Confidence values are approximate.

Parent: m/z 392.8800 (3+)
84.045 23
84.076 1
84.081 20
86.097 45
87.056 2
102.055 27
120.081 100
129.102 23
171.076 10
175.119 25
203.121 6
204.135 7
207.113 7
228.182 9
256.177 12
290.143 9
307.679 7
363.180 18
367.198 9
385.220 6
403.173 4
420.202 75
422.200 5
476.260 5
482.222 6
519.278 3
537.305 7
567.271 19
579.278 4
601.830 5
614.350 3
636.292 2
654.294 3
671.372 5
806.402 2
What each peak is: [(204.135, "y2"), (367.198, "y3"), (482.222, "y4"), (579.278, "y5"), (290.143, "y5^2+"), (636.292, "y6"), (806.402, "y8"), (129.102, "y1-H2O"), (84.045, "Imm-E-H2O"), (84.081, "Imm-K-NH3"), (86.097, "Imm-L/I"), (102.055, "Imm-E")]
Assignment: IKELGGPDYGK
Estimated probability: 99%
Precursor mass error: -0.4 ppm; Bond coverage: 6 of 10

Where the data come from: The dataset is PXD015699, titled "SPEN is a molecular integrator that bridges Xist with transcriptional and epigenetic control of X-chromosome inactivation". Sample: Mus musculus. The sample: material: nuclear extract; extract: GFP-trap immunoprecipitate. Digested with trypsin. Acquisition: HCD on Q Exactive HF-X.